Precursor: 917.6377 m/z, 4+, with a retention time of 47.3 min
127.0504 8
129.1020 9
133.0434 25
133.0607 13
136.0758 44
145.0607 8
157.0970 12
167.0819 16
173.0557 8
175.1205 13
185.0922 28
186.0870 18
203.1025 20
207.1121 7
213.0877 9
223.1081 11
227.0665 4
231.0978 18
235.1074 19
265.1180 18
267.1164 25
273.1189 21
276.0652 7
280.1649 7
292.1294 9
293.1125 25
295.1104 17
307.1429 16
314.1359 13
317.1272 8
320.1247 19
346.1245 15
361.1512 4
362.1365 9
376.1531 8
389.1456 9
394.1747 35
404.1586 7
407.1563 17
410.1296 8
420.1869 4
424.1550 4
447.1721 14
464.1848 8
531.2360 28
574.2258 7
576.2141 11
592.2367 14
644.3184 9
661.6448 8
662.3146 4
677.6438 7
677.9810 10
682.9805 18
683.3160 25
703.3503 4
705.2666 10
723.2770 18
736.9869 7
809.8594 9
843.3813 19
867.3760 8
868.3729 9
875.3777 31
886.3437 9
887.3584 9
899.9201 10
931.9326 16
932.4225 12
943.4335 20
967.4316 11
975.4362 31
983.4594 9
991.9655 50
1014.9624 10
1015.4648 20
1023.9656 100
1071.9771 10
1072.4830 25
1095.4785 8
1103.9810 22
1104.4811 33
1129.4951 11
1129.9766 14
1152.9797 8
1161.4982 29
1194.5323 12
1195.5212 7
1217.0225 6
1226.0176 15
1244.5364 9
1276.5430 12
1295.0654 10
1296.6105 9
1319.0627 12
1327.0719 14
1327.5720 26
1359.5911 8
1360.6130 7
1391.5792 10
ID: GDFSGQMYETTEDC[Carbamidomethyl]PSIMEQ[Deamidated]FHM[Oxidation]REIHSC[Carbamidomethyl]K
P(correct): 0.85
Also possible: GDFSGQMYETTEDC[Carbamidomethyl]PSIMEQ[Deamidated]FH[Oxidation]MREIHSC[Carbamidomethyl]K (0.10)
The site of the modification is ambiguous.
Formula: C152H227N41O55S5; Precursor error: +10.5 ppm; Explained intensity: 81%; Bonds covered: 22 of 29; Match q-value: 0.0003; Protein match: Gamma-crystallin S (CRYGS, P22914); Organism: Homo sapiens; Observed mass: 3666.522 Da
Fragment ions under the best match:
- 129.10: y1-H2O
- 133.04: Imm-C(cam)
- 136.08: Imm-Y
- 145.06: a2
- 157.10: internal-PS-CO
- 167.08: internal-PS-H2O
- 173.06: b2
- 185.09: internal-PS
- 186.09: internal-GQ
- 203.10: internal-TT
- 207.11: internal-FS-CO
- 213.09: internal-ET-H2O
- 231.10: internal-ET
- 235.11: internal-FS
- 265.12: internal-YE-CO
- 267.12: internal-MY-CO
- 273.12: internal-SGQ
- 276.07: internal-DC[Carbamidomethyl]
- 292.13: a3
- 293.11: internal-YE
- 295.11: internal-MY
- 307.14: y2
- 317.13: internal-GQM
- 320.12: b3
- 346.12: internal-TED
- 389.15: b4-H2O
- 394.17: y3
- 404.16: internal-SGQM
- 407.16: b4
- 420.19: internal-FSGQ
- 424.16: internal-MYE
- 447.17: internal-TTED
- 464.18: b5
- 531.24: y4
- 574.23: b6-H2O
- 592.24: b6
- 644.32: y5
- 682.98: y16³⁺
- 683.32: y16³⁺ 13C
- 705.27: b7-H2O
- 723.28: b7
- 809.86: y12²⁺
- 843.38: y13-CH4SO²⁺
- 875.38: y13²⁺
- 886.34: b8
- 899.92: y14-CH4SO²⁺
- 931.93: y14²⁺
- 943.43: y15-CH4SO²⁺
- 975.44: y15²⁺
- 991.97: y16-CH4SO²⁺
- 1014.96: y16-H2O²⁺
- 1015.46: y16-NH3²⁺
- 1023.97: y16²⁺
- 1071.98: y17-CH4SO²⁺
- 1095.48: y17-NH3²⁺
- 1103.98: y17²⁺
- 1104.48: y17²⁺ 13C
- 1129.50: y18-CH4SO²⁺
- 1152.98: y18-NH3²⁺
- 1161.50: y18²⁺
- 1217.02: y19-H2O²⁺
- 1226.02: y19²⁺
- 1244.54: y20-CH4SO²⁺
- 1276.54: y20²⁺
- 1295.07: y21-CH4SO²⁺
- 1327.07: y21²⁺
- 1327.57: y21²⁺ 13C
- 1359.59: y22-CH4SO²⁺
- 1360.61: y10
- 1391.58: y22²⁺

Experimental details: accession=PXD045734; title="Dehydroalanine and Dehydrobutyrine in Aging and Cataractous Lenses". Organism: Homo sapiens. Recorded for this sample: material: lens fiber cells; extract: urea-soluble fraction; lens region: inner nucleus. The peptides result from digestion with trypsin. The mass spectrometer used was Q Exactive, with HCD as the fragmentation method.